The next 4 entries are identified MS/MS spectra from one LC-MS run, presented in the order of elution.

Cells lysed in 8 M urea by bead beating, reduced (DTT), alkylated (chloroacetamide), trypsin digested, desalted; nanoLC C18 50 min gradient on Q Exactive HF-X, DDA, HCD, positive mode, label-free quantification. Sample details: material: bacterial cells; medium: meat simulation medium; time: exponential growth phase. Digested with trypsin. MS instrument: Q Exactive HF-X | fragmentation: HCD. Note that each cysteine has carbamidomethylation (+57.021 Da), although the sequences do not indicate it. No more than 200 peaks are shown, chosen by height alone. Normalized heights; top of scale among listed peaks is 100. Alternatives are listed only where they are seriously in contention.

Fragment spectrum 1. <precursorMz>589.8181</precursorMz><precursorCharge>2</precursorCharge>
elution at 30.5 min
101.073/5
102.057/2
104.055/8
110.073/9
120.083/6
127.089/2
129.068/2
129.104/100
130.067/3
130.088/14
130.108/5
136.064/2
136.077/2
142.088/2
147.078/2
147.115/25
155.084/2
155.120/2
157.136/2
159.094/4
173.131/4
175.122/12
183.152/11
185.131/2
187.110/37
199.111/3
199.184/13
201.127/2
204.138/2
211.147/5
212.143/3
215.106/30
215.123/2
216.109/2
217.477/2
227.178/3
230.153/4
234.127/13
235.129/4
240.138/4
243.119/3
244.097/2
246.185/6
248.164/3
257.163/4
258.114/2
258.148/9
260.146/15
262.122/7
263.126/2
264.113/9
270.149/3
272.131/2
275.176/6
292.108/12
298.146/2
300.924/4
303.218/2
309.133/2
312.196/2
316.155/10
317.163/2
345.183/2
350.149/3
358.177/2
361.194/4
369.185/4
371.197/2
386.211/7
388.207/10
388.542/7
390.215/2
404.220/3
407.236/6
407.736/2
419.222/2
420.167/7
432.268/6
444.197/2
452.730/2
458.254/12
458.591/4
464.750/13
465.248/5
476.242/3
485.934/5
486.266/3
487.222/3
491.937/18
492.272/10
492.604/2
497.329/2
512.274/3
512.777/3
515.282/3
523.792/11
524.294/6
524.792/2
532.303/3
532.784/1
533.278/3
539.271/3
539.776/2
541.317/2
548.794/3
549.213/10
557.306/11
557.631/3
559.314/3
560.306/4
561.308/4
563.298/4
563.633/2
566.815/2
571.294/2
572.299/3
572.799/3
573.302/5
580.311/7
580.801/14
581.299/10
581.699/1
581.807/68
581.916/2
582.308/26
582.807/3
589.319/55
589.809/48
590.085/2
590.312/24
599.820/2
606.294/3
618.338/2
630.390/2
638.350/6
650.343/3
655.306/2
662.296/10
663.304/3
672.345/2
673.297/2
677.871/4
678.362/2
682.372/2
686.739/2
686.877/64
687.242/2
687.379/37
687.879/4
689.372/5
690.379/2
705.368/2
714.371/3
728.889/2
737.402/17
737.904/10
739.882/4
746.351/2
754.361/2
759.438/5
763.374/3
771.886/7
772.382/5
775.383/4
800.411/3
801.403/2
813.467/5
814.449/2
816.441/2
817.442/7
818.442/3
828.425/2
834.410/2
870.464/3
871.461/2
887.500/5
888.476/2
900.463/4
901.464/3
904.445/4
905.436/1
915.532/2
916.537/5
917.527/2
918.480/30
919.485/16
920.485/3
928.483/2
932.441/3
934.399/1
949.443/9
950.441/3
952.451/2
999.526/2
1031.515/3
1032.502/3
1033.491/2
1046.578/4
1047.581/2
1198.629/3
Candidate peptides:
#1 MKTQQEWVK as its M+1 isotope: 99%
Backbone bonds with an ion: 7 of 8
Peak identities: 147.115 (y1); 246.185 (y2); 432.268 (y3); 689.372 (y5); 918.480 (y7); 1046.578 (y8); 523.792 (y8++); 260.146 (b2); 361.194 (b3); 932.441 (b7); 1031.515 (b8); 129.104 (y1-H2O); 130.088 (y1-NH3); 672.345 (y5-NH3); 800.411 (y6-NH3); 900.463 (y7-H2O); 515.282 (y8-NH3++); 243.119 (b2-NH3); 904.445 (a7); 580.311 (parent-H2O++); 580.801 (parent-NH3++); 101.073 (imm(Q)); 102.057 (imm(E)); 104.055 (imm(M)); 159.094 (imm(W)); 130.108 (y1-H2O isotope); 524.294 (y8++ isotope); 524.792 (y8++ 2nd isotope); 581.299 (parent-NH3++ isotope); 690.379 (y5 isotope); 901.464 (y7-H2O isotope); 919.485 (y7 isotope); 920.485 (y7 2nd isotope); 1047.581 (y8 isotope)

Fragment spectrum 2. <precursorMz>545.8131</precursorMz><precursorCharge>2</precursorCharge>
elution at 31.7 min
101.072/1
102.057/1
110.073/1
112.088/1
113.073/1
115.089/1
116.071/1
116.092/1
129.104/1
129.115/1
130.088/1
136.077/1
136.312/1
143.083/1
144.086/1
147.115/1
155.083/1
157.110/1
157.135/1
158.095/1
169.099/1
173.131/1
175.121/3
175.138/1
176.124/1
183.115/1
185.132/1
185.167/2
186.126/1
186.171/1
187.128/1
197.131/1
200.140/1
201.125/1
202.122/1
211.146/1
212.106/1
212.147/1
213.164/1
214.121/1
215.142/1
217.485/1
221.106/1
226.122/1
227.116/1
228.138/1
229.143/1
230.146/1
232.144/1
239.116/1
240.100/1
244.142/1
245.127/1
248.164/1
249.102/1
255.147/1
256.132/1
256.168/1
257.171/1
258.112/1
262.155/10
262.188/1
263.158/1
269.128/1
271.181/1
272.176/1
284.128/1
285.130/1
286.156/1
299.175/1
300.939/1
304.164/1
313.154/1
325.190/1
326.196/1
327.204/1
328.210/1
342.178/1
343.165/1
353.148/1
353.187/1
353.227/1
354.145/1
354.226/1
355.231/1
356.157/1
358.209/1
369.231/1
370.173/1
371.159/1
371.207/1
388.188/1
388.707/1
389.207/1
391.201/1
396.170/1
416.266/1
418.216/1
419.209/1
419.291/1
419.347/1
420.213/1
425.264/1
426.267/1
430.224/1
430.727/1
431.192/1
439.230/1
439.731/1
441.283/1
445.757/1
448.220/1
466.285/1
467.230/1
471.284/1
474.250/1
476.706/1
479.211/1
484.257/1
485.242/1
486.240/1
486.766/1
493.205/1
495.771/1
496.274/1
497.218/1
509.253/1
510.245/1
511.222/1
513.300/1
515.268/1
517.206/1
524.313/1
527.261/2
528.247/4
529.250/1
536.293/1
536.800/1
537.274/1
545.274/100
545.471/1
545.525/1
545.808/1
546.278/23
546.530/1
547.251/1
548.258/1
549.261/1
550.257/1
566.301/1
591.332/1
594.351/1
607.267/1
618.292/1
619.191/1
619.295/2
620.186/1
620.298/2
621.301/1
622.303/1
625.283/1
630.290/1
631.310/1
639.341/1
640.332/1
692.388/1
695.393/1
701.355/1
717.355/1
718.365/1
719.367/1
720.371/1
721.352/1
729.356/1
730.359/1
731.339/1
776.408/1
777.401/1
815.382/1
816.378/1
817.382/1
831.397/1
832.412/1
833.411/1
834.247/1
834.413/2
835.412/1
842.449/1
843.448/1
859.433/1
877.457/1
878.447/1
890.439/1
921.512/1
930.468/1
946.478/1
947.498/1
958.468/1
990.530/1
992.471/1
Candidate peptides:
#1 VLTHDYITK as its M+1 isotope: 90%
Backbone bonds with an ion: 8 of 8
Peak identities: 147.115 (y1); 248.164 (y2); 524.313 (y4); 639.341 (y5); 776.408 (y6); 388.707 (y6++); 877.457 (y7); 439.230 (y7++); 990.530 (y8); 495.771 (y8++); 213.164 (b2); 566.301 (b5); 729.356 (b6); 842.449 (b7); 129.104 (y1-H2O); 130.088 (y1-NH3); 859.433 (y7-H2O); 430.224 (y7-H2O++); 486.766 (y8-H2O++); 185.167 (a2); 536.293 (parent-H2O++); 536.800 (parent-NH3++); 110.073 (imm(H)); 136.077 (imm(Y)); 186.171 (a2 isotope); 389.207 (y6++ isotope); 430.727 (y7-H2O++ isotope); 439.731 (y7++ isotope); 496.274 (y8++ isotope); 730.359 (b6 isotope); 843.448 (b7 isotope)

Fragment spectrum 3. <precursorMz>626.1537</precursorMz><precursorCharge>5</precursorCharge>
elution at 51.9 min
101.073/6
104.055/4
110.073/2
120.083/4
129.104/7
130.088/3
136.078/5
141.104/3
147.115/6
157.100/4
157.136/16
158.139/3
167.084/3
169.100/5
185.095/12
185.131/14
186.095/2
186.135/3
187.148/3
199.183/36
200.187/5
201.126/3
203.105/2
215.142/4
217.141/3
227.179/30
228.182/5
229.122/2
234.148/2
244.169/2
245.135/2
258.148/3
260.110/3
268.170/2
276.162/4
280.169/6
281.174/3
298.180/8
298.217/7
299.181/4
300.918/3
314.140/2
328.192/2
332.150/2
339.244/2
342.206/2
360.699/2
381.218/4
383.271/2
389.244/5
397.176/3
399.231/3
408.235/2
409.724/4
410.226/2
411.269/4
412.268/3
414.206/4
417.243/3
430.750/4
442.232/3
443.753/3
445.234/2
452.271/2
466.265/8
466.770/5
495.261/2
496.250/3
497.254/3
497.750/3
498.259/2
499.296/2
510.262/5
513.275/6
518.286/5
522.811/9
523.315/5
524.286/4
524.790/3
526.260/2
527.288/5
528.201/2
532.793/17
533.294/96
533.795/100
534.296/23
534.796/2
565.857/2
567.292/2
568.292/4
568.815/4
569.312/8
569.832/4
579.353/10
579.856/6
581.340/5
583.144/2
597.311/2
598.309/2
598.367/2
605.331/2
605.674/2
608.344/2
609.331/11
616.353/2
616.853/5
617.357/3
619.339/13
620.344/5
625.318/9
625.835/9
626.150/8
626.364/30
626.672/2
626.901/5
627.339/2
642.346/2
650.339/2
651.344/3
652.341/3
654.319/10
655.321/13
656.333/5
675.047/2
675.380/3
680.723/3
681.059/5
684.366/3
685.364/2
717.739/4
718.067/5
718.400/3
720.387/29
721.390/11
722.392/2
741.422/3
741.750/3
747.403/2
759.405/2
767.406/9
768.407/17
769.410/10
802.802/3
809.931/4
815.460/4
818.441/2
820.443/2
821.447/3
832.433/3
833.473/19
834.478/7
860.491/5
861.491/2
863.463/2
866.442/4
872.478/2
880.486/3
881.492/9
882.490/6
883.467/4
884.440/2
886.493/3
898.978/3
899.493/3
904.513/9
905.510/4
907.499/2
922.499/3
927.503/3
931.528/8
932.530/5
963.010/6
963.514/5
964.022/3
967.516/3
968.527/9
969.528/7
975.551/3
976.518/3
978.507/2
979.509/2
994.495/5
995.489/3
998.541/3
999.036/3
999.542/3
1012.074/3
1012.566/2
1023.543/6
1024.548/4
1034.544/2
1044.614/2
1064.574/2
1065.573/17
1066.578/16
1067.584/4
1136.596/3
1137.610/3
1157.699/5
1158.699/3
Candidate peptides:
#1 LLAPYHVHLIPIKPADEDQAALTTEIEK as its M+1 isotope: 90%
Backbone bonds with an ion: 15 of 27
Peak identities: 147.115 (y1); 276.162 (y2); 389.244 (y3); 518.286 (y4); 619.339 (y5); 720.387 (y6); 360.699 (y6++); 833.473 (y7); 417.243 (y7++); 904.513 (y8); 975.551 (y9); 227.179 (b2); 298.217 (b3); 931.528 (b8); 466.265 (b8++); 1044.614 (b9); 522.811 (b9++); 1157.699 (b10); 579.353 (b10++); 1012.074 (b18++); 675.047 (b18+++); 717.739 (b19+++); 129.104 (y1-H2O); 130.088 (y1-NH3); 258.148 (y2-H2O); 815.460 (y7-H2O); 408.235 (y7-H2O++); 886.493 (y8-H2O); 443.753 (y8-H2O++); 976.518 (y18-NH3++); 199.183 (a2); 314.140 (int(TTE-H2O)); 332.150 (int(TTE)); 339.244 (int(PIK)); 445.234 (int(LTTE)); 528.201 (int(PADED)); 747.403 (int(PYHVHL)); 101.073 (imm(Q)); 110.073 (imm(H)); 136.078 (imm(Y)); 200.187 (a2 isotope); 228.182 (b2 isotope); 466.770 (b8++ isotope); 523.315 (b9++ isotope); 579.856 (b10++ isotope); 620.344 (y5 isotope); 675.380 (b18+++ isotope); 718.067 (b19+++ isotope); 718.400 (b19+++ 2nd isotope); 721.390 (y6 isotope); 722.392 (y6 2nd isotope); 834.478 (y7 isotope); 905.510 (y8 isotope); 932.530 (b8 isotope); 1158.699 (b10 isotope)

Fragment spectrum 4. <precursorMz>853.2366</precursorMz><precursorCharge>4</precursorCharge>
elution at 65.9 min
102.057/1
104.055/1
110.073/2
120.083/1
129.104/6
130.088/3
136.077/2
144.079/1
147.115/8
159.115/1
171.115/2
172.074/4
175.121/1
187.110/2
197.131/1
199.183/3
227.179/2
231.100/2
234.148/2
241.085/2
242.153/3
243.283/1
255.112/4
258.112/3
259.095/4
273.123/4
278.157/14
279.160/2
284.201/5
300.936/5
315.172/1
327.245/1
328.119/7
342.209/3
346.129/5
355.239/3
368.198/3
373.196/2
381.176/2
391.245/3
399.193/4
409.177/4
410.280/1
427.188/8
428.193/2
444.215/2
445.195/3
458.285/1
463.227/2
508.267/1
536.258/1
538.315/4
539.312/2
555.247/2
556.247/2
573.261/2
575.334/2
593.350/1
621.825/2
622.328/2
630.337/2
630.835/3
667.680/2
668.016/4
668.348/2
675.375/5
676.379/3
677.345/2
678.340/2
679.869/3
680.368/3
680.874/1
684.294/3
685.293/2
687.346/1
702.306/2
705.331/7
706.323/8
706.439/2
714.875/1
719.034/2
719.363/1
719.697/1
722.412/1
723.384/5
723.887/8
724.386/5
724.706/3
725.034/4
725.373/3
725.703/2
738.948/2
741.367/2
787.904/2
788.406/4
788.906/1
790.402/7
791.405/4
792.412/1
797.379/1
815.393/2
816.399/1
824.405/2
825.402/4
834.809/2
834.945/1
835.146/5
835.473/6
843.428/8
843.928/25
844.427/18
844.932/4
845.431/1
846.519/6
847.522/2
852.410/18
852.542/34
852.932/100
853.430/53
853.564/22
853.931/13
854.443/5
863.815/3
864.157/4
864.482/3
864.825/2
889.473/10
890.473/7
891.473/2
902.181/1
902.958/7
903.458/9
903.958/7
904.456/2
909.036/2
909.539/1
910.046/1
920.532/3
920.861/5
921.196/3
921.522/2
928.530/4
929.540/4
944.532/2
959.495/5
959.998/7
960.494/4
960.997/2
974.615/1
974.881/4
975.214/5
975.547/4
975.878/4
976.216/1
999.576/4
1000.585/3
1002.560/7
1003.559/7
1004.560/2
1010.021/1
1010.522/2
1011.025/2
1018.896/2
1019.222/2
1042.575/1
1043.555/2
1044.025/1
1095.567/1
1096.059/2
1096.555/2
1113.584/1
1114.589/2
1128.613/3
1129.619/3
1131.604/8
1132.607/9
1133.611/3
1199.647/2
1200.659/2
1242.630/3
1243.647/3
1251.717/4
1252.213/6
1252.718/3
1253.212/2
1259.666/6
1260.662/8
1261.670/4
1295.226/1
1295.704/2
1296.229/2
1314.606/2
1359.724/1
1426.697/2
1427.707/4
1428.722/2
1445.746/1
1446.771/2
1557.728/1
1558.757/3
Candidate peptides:
#1 LGIAMYGLSPSMEIKPMLPYQLKPALALFSK as its M+2 isotope: 85%
Backbone bonds with an ion: 12 of 30
Peak identities: 147.115 (y1); 234.148 (y2); 846.519 (y8); 974.615 (y9); 909.036 (y16++); 1251.717 (y22++); 834.809 (y22+++); 1295.226 (y23++); 863.815 (y23+++); 920.532 (y25+++); 974.881 (y26+++); 171.115 (b2); 284.201 (b3); 355.239 (b4); 129.104 (y1-H2O); 130.088 (y1-NH3); 1445.746 (b14-H2O); 787.904 (b15-NH3++); 327.245 (a4); 102.057 (imm(E)); 104.055 (imm(M)); 120.083 (imm(F)); 136.077 (imm(Y)); 788.406 (b15-NH3++ isotope); 788.906 (b15-NH3++ 2nd isotope); 835.146 (y22+++ isotope); 847.522 (y8 isotope); 864.157 (y23+++ isotope); 909.539 (y16++ isotope); 910.046 (y16++ 2nd isotope); 920.861 (y25+++ isotope); 921.196 (y25+++ 2nd isotope); 921.522 (y25+++ 3rd isotope); 975.214 (y26+++ isotope); 975.547 (y26+++ 2nd isotope); 975.878 (y26+++ 3rd isotope); 1252.213 (y22++ isotope); 1252.718 (y22++ 2nd isotope); 1253.212 (y22++ 3rd isotope)